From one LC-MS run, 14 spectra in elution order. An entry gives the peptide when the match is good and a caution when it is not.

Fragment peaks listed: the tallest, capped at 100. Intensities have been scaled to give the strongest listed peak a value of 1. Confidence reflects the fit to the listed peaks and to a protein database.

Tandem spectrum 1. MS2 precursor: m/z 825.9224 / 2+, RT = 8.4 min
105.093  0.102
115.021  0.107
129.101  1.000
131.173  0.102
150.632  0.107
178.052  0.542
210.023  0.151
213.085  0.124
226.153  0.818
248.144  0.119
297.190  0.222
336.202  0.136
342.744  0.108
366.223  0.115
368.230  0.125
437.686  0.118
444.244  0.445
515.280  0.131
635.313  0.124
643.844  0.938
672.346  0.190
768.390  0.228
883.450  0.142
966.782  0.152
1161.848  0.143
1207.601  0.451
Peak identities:
444.244,y4
515.280,y5 +A
883.450,y9
226.153,b2 +KP
768.390,b7
1207.601,b12
336.202,b3-H2O
297.190,internal APK
368.230,internal APKA
Leading candidate: KPQQQSAPAAEAPKAE (90%)
Chemical formula: C70H115N21O25; Precursor mass error: -4.3 ppm; Cleavages seen: 4 of 15; Measured neutral mass: 1649.830 Da; Cleavage: one end was not made by the enzyme

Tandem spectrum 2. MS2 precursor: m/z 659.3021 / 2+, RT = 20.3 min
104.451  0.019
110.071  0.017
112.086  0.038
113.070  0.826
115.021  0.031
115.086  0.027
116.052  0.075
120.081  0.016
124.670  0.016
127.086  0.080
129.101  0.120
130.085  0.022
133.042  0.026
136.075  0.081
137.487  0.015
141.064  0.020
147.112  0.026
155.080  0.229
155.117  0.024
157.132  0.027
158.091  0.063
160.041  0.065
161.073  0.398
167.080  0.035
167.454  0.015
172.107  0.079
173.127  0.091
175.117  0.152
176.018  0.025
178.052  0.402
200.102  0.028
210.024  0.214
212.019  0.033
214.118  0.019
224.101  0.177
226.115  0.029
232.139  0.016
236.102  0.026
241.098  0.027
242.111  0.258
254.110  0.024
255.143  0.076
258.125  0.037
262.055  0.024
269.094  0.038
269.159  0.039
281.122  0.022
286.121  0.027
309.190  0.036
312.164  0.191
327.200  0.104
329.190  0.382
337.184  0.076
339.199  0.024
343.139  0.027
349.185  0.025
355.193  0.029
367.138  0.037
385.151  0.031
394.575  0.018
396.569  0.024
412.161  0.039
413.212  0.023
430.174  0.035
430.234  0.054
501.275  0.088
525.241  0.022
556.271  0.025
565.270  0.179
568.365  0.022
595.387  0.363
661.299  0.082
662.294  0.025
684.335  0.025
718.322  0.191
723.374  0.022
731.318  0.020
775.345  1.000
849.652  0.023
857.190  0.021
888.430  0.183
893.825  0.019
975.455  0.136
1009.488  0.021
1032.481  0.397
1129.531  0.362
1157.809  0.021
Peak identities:
175.117,y1 +R
232.139,y2 +G
329.190,y3 +P
430.234,y4 +T
501.275,y5 +A
661.299,y6 +C[Carbamidomethyl]
718.322,y7 +G
775.345,y8 +G
888.430,y9 +I
975.455,y10 +S
1032.481,y11 +G
1129.531,y12 +P
565.270,y12^2
286.121,b2 +[Carbamidomethyl]-MP
343.139,b3 +G
430.174,b4 +S
158.091,y1-NH3
312.164,y3-NH3
413.212,y4-NH3
556.271,y12-H2O^2
412.161,b4-H2O
525.241,b5-H2O
161.073,a1
258.125,a2
127.086,internal PG-CO
155.080,internal PG
224.101,internal PGS-H2O
242.111,internal PGS
355.193,internal PGSI
112.086,imm(R-NH3)
133.042,imm(C(cam))
Leading candidate: [Carbamidomethyl]-MPGSIGGC[Carbamidomethyl]ATPGR (80%); else M[Carbamidomethyl]PGSIGGC[Carbamidomethyl]ATPGR (10%)
Measured neutral mass: 1316.590 Da

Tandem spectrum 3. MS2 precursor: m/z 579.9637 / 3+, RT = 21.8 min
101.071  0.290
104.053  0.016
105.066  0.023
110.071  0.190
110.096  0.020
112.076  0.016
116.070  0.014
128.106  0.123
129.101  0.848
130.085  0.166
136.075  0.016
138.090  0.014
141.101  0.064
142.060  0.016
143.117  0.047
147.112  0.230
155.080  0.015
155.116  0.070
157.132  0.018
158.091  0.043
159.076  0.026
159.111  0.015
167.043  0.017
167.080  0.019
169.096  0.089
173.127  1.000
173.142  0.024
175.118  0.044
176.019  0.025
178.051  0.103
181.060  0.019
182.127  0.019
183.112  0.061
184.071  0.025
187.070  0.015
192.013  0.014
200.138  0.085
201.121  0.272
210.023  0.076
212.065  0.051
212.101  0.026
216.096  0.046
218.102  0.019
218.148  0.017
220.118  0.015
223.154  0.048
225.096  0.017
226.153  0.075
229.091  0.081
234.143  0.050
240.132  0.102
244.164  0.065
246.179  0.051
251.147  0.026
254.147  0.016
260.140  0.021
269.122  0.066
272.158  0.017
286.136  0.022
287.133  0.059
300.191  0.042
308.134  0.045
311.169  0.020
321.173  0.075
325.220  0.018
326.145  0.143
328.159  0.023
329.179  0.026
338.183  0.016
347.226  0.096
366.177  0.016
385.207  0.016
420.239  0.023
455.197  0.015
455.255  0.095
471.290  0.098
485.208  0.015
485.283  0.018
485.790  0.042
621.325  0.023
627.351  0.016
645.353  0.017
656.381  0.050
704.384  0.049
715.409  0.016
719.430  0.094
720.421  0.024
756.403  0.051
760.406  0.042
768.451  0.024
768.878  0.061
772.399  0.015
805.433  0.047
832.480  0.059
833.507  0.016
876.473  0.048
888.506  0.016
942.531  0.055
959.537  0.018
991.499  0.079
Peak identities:
147.112,y1 +K
246.179,y2 +V
347.226,y3 +T
704.384,y7
805.433,y8 +T
876.473,y9 +A
991.499,y10 +D
768.878,y15^2
201.121,b2 +TV
272.158,b3 +A
129.101,y1-H2O
130.085,y1-NH3
183.112,b2-H2O
254.147,b3-H2O
173.127,a2
244.164,a3
269.122,internal ASQ-H2O
287.133,internal ASQ
300.191,internal VTV
101.071,imm(Q)
104.053,imm(M)
Leading candidate: TVASQMKDATGNSVTVK picked at isotope +1 (99%)
Chemical formula: C71H125N21O27S; Cleavages seen: 9 of 16; Measured neutral mass: 1736.869 Da (M+1 peak)

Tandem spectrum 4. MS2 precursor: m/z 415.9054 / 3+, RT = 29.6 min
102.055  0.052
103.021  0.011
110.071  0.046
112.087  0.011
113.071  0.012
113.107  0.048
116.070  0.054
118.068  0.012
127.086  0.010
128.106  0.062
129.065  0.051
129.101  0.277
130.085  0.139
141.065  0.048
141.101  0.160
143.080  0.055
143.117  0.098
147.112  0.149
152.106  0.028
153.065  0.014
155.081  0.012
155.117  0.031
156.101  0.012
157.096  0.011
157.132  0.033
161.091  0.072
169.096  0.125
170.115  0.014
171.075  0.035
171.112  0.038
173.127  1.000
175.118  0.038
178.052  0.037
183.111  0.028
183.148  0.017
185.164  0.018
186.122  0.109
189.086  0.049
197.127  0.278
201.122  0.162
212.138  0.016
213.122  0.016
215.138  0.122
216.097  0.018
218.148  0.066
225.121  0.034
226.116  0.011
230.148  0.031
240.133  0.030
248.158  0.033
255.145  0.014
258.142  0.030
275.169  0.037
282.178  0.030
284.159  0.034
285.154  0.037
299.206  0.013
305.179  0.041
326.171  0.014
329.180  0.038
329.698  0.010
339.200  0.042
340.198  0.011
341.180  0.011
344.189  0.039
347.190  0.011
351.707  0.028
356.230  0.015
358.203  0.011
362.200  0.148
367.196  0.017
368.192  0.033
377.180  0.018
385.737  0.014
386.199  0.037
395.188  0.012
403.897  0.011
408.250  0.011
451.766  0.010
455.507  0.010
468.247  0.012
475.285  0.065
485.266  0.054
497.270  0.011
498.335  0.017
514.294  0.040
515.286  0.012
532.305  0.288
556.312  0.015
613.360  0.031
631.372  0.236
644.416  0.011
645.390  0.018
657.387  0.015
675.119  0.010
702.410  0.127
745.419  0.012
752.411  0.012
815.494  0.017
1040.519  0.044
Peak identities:
147.112,y1 +K
218.148,y2 +A
347.190,y3 +E
532.305,y4 +K[Carbamidomethyl]
645.390,y5 +L
702.410,y6 +G
351.707,y6^2
815.494,y7 +L
408.250,y7^2
451.766,y8^2 +S
129.101,y1-H2O
130.085,y1-NH3
201.122,y2-NH3
329.180,y3-H2O
514.294,y4-H2O
258.142,y4-NH3^2
225.121,b2-H2O
326.171,b3-H2O
102.055,a1
215.138,a2
368.192,internal K[Carbamidomethyl]EA-H2O
386.199,internal K[Carbamidomethyl]EA
485.266,internal GLK[Carbamidomethyl]E
Leading candidate: ELTSLGLK[Carbamidomethyl]EAK (75%)
Measured neutral mass: 1244.694 Da

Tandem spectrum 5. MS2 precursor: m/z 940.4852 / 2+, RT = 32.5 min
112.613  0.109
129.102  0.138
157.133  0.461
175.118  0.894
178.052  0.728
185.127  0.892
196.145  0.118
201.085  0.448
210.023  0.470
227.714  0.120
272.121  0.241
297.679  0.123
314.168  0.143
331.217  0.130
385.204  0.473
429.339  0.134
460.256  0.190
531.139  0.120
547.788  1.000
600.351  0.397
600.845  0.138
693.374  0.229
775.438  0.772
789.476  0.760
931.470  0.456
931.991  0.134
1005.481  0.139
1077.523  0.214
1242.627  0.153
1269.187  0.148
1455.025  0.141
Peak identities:
175.118,y1 +R
331.217,y2 +R
460.256,y3 +E
547.788,y9^2
185.127,b2 +LA
314.168,b3 +E
385.204,b4 +A
157.133,a2
931.470,precursor-NH3^2
201.085,internal AE
272.121,internal AEA
Leading candidate: LAEALATDAPLTHDERR picked at isotope +1 (90%)
Chemical formula: C79H131N25O28; Cleavages seen: 7 of 16; Measured neutral mass: 1878.956 Da (M+1 peak)

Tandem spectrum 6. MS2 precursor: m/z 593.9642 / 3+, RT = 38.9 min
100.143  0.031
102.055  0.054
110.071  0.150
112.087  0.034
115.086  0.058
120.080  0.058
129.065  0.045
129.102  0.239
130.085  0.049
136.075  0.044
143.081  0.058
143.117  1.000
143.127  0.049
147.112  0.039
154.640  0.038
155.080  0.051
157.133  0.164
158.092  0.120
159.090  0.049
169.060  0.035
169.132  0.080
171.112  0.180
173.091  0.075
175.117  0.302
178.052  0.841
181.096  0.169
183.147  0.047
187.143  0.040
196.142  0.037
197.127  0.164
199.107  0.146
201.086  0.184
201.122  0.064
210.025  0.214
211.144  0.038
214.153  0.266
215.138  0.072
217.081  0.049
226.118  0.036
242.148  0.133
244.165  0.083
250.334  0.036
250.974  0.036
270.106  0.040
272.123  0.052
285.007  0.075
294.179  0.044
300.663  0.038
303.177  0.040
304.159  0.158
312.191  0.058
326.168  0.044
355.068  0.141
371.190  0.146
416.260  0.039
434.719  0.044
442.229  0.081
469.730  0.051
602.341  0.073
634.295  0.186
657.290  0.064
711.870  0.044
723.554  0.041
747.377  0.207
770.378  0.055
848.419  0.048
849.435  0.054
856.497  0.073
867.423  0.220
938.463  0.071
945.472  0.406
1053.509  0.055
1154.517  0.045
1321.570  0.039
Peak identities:
175.117,y1 +R
304.159,y2 +E
657.290,y5 +THD
770.378,y6 +L
867.423,y7 +P
938.463,y8 +A
469.730,y8^2
1154.517,y10 +TD
171.112,b1 +[Carbamidomethyl]-L
242.148,b2 +A
371.190,b3 +E
442.229,b4 +A
158.092,y1-NH3
143.117,a1
214.153,a2
272.123,internal AEA
294.179,internal PLT-H2O
312.191,internal PLT
102.055,imm(E)
110.071,imm(H)
112.087,imm(R-NH3)
Leading candidate: [Carbamidomethyl]-LAEALATDAPLTHDER (90%)
Chemical formula: C75H122N22O28; Precursor mass error: -5.1 ppm; Cleavages seen: 11 of 15; Measured neutral mass: 1778.871 Da

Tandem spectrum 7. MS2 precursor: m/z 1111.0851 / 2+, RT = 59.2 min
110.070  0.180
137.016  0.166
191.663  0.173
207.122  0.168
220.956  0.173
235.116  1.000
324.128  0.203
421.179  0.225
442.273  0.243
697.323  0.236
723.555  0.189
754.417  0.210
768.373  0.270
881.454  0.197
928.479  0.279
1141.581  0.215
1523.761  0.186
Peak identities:
442.273,y4
754.417,y7 +PNT
928.479,y9 +SS
1141.581,y11 +NV
768.373,b7
881.454,b8 +L
324.128,internal HAD
421.179,internal PHAD
697.323,internal PHADYL
110.070,imm(H)
Leading candidate: LAPHADYLVVNVSSPNTPGLR picked at isotope +1 (90%)
Chemical formula: C99H158N28O30; Cleavages seen: 6 of 20; Measured neutral mass: 2220.156 Da (M+1 peak)

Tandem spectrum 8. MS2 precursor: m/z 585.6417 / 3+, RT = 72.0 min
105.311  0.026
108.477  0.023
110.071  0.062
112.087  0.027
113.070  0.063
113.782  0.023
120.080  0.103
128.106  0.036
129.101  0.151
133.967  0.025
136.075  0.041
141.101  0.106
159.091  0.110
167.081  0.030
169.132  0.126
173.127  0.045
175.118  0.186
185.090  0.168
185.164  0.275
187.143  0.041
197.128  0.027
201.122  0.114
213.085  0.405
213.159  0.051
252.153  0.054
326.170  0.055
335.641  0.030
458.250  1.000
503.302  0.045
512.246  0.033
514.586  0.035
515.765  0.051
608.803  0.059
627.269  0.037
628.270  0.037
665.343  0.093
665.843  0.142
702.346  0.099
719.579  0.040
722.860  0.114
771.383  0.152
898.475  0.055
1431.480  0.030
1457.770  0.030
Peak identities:
175.118,y1 +R
503.302,y4 +RAT
252.153,y4^2
458.250,y8^2
515.765,y9^2 +D
608.803,y10^2 +W
665.343,y11^2 +L
722.860,y12^2 +D
771.383,y13^2 +P
213.159,b2 +VL
702.346,y6-NH3
898.475,y8-NH3
185.164,a2
169.132,internal PV-CO
173.127,internal VT-CO
185.090,internal PD-CO
197.128,internal PV
201.122,internal VT
213.085,internal PD
326.170,internal LPD
512.246,internal PDLW
627.269,internal PDLWD
112.087,imm(R-NH3)
159.091,imm(W)
628.270,internal PDLWD isotope
665.843,y11^2 isotope
Leading candidate: VLPDLWDPVTDRATR picked at isotope +1 (99%)
Chemical formula: C78H124N22O24; Cleavages seen: 8 of 14; Measured neutral mass: 1753.903 Da (M+1 peak)

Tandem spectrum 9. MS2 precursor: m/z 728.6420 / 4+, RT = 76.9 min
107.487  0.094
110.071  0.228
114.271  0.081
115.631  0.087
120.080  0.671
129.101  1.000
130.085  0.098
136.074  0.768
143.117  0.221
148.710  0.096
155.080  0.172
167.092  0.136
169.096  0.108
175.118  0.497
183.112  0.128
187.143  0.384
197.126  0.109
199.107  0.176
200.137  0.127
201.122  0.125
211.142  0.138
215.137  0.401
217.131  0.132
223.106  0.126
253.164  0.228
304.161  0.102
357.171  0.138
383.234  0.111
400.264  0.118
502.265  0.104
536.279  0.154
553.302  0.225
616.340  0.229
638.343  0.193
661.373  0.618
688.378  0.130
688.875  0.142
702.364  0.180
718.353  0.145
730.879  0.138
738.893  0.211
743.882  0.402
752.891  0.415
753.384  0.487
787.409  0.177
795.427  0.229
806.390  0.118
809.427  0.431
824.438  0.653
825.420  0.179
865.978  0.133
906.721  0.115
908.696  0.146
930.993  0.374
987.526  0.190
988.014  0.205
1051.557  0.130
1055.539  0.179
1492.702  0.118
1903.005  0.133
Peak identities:
175.118,y1 +R
400.264,y3 +PK
661.373,y5 +FN
824.438,y6 +Y
1051.557,y8 +NL
688.378,y17^3
553.302,b5
638.343,b12^2
702.364,b13^2 +Q
752.891,b14^2 +T
502.265,b14^3
809.427,b15^2 +L
865.978,b16^2 +L
987.526,b18^2 +EN
383.234,y3-NH3
253.164,b2-NH3
536.279,b5-NH3
743.882,b14-H2O^2
155.080,internal PG
187.143,internal TL-CO
197.126,internal TL-H2O
199.107,internal PT
215.137,internal TL
357.171,internal LEN
120.080,imm(F)
136.074,imm(Y)
Leading candidate: LRPGEPPTREAAQTLLENLYFNPKR picked at isotope +1 (99%)
Chemical formula: C130H208N38O38; Cleavages seen: 13 of 24; Measured neutral mass: 2910.539 Da (M+1 peak)

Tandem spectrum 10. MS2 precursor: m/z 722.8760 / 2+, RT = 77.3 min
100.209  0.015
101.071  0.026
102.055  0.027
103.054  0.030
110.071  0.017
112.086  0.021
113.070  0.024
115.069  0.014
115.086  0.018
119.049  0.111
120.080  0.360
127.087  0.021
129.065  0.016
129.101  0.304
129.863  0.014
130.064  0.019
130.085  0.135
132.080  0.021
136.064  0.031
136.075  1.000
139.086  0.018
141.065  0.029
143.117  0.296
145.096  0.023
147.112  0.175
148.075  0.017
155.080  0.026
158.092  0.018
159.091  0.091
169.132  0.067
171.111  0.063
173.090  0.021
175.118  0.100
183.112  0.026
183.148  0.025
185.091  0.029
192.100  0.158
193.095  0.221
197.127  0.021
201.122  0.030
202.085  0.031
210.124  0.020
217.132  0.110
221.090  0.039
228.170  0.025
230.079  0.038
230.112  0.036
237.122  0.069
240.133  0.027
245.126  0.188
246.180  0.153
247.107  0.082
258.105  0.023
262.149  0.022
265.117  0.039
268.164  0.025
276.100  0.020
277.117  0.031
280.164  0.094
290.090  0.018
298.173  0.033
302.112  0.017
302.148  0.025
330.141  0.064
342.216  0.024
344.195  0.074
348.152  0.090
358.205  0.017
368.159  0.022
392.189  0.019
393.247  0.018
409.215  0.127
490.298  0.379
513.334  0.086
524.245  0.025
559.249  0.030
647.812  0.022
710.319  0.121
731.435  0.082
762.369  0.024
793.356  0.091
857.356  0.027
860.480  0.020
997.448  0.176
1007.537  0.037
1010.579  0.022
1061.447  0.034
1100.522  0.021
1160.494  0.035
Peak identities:
147.112,y1 +K
246.180,y2 +V
393.247,y3 +F
490.298,y4 +P
731.435,y7 +GAI
860.480,y8 +E
265.117,b2 +YT
129.101,y1-H2O
130.085,y1-NH3
228.170,y2-H2O
247.107,b2-H2O
348.152,b3-H2O
237.122,a2
101.071,internal GA-CO
129.065,internal GA
145.096,internal TA-CO
155.080,internal TA-H2O
173.090,internal TA
217.132,internal PF-CO
245.126,internal PF
258.105,internal EGA
277.117,internal FE
344.195,internal PFV
102.055,imm(E)
120.080,imm(F)
136.075,imm(Y)
Leading candidate: YTTAFEGAIPFVK picked at isotope +1 (99%)
Chemical formula: C70H102N14O19; Cleavages seen: 7 of 12; Measured neutral mass: 1443.737 Da (M+1 peak)

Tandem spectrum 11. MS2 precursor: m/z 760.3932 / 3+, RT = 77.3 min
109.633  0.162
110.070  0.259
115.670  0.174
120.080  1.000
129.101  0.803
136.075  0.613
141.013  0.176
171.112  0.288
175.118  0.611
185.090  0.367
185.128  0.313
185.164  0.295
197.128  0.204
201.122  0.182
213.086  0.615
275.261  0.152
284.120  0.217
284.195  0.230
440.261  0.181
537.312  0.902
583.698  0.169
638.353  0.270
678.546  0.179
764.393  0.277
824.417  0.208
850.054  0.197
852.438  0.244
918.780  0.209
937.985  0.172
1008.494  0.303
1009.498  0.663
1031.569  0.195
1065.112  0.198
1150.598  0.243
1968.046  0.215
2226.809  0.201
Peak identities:
175.118,y1 +R
440.261,y4 +PAP
537.312,y5 +P
638.353,y6 +T
824.417,y8 +GE
1008.494,y10 +PS
171.112,b2 +VA
284.195,b3 +L
284.120,internal APD
120.080,imm(F)
1009.498,y10 isotope
Leading candidate: VALVLDFGTAPDAPSGETPPAPR picked at isotope +1 (90%)
Chemical formula: C102H160N26O33; Cleavages seen: 8 of 22; Measured neutral mass: 2278.158 Da (M+1 peak)

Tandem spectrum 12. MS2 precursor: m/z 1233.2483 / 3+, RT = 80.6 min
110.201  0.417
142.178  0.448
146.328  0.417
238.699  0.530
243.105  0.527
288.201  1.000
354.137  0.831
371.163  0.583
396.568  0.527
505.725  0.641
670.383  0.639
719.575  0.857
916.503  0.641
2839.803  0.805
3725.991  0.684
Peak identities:
288.201,y2 +IR
670.383,y6
243.105,b2 +QN
371.163,b3 +Q
354.137,b3-NH3
Leading candidate: QNQYQPMSTEDQVVSVWAGTTGKM[Oxidation]DEVPVADIR picked at isotope +2 (40%); else QNQYQPM[Oxidation]STEDQVVSVWAGTTGKMDEVPVADIR picked at isotope +2 (15%)
Measured neutral mass: 3696.723 Da (M+2 peak)

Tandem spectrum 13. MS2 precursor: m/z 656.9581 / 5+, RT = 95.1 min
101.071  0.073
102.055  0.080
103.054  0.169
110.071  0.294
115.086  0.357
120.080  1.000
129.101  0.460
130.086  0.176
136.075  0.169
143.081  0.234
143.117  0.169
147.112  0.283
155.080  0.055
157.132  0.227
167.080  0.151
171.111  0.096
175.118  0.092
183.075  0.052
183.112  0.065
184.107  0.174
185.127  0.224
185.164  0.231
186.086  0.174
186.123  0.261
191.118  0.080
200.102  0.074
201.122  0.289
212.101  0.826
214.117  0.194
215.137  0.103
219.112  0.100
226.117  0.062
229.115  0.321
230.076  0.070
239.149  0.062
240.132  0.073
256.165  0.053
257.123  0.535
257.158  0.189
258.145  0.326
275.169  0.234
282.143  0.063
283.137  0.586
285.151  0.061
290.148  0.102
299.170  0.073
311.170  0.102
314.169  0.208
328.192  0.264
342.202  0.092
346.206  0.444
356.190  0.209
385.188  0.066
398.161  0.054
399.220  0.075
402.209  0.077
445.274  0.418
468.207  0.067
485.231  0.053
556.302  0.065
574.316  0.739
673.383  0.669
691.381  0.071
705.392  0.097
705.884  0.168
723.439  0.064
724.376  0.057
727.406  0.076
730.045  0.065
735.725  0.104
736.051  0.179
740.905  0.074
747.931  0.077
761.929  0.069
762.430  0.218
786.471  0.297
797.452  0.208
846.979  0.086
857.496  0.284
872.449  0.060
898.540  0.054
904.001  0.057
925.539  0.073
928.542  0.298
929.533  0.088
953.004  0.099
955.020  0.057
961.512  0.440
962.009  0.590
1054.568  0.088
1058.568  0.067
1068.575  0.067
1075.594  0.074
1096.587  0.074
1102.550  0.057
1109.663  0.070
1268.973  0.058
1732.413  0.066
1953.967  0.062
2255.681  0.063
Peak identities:
147.112,y1 +K
275.169,y2 +Q
346.206,y3 +A
445.274,y4 +V
574.316,y5 +E
673.383,y6 +V
786.471,y7 +L
857.496,y8 +A
928.542,y9 +A
143.081,b2 +AA
257.123,b3 +N
356.190,b4 +V
485.231,b5 +E
705.392,b13^2
761.929,b14^2 +L
797.452,b15^2 +A
846.979,b16^2 +V
904.001,b17^2 +N
961.512,b18^2 +D
129.101,y1-H2O
130.086,y1-NH3
257.158,y2-H2O
258.145,y2-NH3
556.302,y5-H2O
328.192,y6-H2O^2
468.207,b5-NH3
953.004,b18-NH3^2
115.086,a2
143.117,internal AV-CO
157.132,internal LA-CO
171.111,internal AV
184.107,internal PN-CO
185.127,internal LA
186.086,internal AN
186.123,internal NV-CO
191.118,internal AF-CO
200.102,internal AQ
201.122,internal VE-CO
212.101,internal PN
214.117,internal NV
219.112,internal AF
229.115,internal VE
230.076,internal ND
256.165,internal AAL
283.137,internal PNA
290.148,internal AFA
299.170,internal VAQ
314.169,internal LAE
342.202,internal LVE
399.220,internal VEVA
101.071,imm(Q)
102.055,imm(E)
120.080,imm(F)
762.430,b14^2 isotope
962.009,b18^2 isotope
Leading candidate: AANVEVDRKILAELAVNDPNAFAALVEVAQK picked at isotope +2 (95%)
Chemical formula: C145H240N40O46; Cleavages seen: 19 of 30; Measured neutral mass: 3279.754 Da (M+2 peak)

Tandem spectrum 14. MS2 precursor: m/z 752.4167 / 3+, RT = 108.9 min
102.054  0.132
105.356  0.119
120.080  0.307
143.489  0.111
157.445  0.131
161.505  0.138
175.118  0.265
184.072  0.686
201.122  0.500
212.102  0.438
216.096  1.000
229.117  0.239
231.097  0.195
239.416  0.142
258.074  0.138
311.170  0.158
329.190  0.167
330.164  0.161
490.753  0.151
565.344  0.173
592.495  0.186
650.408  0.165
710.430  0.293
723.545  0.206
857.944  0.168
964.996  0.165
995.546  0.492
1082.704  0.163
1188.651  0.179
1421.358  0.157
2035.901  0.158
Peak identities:
175.118,y1 +R
710.430,y6
995.546,y9 +GLD
216.096,b2 +TN
330.164,internal TEV
102.054,imm(E)
120.080,imm(F)
Leading candidate: TNFLTEVVELLGLDHVTVVR picked at isotope +1 (60%)
Measured neutral mass: 2254.228 Da (M+1 peak)

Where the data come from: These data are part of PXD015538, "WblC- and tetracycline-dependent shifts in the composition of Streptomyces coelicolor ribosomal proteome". This one is from Streptomyces coelicolor A3(2). Sample details: strain: A3(2); material: 70S ribosome fraction; genotype: wild type; treatment: untreated. Digestion: trypsin. Recorded with HCD fragmentation (instrument: Q Exactive).